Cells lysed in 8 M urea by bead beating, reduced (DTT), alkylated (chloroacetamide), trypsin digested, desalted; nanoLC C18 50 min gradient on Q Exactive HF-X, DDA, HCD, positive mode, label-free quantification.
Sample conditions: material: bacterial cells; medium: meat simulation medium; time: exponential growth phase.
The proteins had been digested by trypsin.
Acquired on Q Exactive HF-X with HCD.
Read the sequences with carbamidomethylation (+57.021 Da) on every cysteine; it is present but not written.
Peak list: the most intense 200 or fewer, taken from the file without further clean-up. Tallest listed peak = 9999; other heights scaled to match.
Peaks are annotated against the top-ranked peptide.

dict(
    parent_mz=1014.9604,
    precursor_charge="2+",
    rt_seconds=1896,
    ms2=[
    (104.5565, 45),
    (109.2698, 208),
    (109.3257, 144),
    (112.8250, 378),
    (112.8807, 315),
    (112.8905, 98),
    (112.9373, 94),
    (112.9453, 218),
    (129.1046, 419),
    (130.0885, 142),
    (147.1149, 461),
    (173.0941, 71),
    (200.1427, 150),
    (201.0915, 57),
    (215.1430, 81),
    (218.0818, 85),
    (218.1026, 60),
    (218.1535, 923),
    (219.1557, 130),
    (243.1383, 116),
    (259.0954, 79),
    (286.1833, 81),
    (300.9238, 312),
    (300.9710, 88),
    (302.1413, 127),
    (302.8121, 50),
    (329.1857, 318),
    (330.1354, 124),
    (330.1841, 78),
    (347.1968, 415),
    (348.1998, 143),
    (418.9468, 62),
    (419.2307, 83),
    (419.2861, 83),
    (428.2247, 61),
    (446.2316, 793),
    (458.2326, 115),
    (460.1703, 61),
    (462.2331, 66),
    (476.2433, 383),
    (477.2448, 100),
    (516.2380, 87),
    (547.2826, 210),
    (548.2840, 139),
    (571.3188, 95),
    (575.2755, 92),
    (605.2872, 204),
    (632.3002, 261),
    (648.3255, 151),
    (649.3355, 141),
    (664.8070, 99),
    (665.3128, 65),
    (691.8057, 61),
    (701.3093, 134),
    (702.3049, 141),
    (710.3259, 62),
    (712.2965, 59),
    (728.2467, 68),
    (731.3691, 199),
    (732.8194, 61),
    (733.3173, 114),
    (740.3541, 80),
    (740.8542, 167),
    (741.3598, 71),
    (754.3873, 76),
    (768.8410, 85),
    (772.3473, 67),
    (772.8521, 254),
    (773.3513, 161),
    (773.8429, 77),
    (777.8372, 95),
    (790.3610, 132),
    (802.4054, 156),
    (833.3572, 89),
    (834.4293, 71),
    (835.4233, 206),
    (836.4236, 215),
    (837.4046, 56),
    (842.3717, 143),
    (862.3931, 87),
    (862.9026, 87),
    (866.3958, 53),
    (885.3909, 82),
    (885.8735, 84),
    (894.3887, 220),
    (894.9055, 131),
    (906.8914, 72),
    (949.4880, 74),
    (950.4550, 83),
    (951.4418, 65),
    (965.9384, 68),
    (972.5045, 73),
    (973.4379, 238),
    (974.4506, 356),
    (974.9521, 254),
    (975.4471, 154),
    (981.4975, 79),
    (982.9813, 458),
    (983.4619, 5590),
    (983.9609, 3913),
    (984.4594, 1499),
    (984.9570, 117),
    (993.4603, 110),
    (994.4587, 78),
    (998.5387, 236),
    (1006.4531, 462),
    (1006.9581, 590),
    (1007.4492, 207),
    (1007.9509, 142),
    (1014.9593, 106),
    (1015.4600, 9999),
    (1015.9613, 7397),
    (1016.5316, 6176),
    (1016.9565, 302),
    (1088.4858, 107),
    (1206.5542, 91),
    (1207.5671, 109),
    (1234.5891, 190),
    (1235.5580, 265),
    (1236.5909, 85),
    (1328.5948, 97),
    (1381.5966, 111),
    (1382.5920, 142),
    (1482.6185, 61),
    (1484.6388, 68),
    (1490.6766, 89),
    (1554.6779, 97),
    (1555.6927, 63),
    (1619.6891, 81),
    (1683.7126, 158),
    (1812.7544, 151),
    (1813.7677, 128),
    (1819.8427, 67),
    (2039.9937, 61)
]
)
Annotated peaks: 218.1535 = y2, 1006.9581 = precursor-NH3^2+ isotope, 1006.4531 = precursor-NH3^2+, 147.1149 = y1, 129.1046 = y1-H2O, 347.1968 = y3, 476.2433 = y4, 329.1857 = y3-H2O, 973.4379 = b8, 547.2826 = y5, 731.3691 = y7-CH4SO, 648.3255 = y6, 200.1427 = y2-H2O, 348.1998 = y3 isotope, 130.0885 = y1-NH3, 1382.5920 = b11 isotope, 702.3049 = b6, 548.2840 = y5 isotope, 219.1557 = y2 isotope, 243.1383 = b2, 458.2326 = y4-H2O, 733.3173 = b12-NH3^2+, 1381.5966 = b11, 1014.9593 = precursor^2+, 477.2448 = y4 isotope, 833.3572 = b14-NH3^2+, 885.3909 = y15-NH3^2+, 215.1430 = a2, 740.3541 = y13-CH4SO^2+, 772.3473 = y13^2+, 732.8194 = b12-H2O^2+
Rank 1: IEQDTDRDNFM[Oxidation]TAEEAK, 99%
PTMs: oxidation on M11 | Precursor error: +15.8 ppm | Explained intensity: 13% | Bond coverage: 10 of 16 | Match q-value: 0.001 | Protein: ATP-dependent Clp protease proteolytic subunit (clpP, A0A1D2LGV8) | Order not fixed by the main ion series: I1-E2, Q3-D4, T5-D6, R7-D8, N9-M11